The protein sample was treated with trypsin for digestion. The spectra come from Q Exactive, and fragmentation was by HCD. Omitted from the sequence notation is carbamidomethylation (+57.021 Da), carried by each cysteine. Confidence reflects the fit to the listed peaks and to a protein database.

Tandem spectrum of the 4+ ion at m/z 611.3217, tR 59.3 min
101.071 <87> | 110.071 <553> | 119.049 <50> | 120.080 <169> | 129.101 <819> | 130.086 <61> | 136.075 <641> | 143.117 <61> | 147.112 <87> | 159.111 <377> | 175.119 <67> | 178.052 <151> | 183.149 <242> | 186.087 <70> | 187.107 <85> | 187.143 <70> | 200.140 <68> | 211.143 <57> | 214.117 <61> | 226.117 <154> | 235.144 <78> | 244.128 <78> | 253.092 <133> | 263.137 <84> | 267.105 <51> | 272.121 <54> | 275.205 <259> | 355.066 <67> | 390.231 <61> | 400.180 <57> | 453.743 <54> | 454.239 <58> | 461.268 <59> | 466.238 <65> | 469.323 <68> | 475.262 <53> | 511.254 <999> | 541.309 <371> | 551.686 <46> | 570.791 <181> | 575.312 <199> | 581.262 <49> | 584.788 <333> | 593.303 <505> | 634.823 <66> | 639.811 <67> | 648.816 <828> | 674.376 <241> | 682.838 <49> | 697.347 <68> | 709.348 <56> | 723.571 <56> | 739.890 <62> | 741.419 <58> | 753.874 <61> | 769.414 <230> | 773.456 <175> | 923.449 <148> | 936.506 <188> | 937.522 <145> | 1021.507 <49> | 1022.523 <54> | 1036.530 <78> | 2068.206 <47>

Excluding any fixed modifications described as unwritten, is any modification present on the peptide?
No modifications to list.

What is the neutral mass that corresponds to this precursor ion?
From (m/z − 1.00728) × 4 we get 2441.258 Da.

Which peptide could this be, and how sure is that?
RLGVDVEHDFQPIYVVNADKK - 0.99

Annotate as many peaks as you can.
101.07 = imm Q, 110.07 = imm H, 120.08 = imm F, 129.10 = y1-H2O, 130.09 = y1-NH3, 136.08 = imm Y, 147.11 = y1, 183.15 = int(PI-CO), 186.09 = int(NA), 187.11 = y3-NH3(2+), 211.14 = int(PI), 214.12 = int(VN), 226.12 = int(QP), 235.14 = int(YV-CO), 244.13 = int(DK), 253.09 = int(HD), 263.14 = int(YV), 267.11 = int(EH), 272.12 = int(GVD), 275.21 = y2, 390.23 = y3, 400.18 = int(VNAD), 453.74 = b8(2+), 461.27 = y4, 511.25 = b9(2+), 541.31 = b5, 575.31 = y5, 584.79 = b10(2+), 639.81 = b11-H2O(2+), 648.82 = b11(2+), 674.38 = y6, 697.35 = b12(2+), 741.42 = a7, 753.87 = b13(2+), 769.41 = b7, 773.46 = y7, 936.51 = y8, 1021.51 = b9

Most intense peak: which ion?
m/z 511.254, ion b9(2+), the first 9 residues (RLGVDVEHD), charge 2+.

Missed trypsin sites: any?
Missed cleavages: 2; C-terminal to R1 and K20.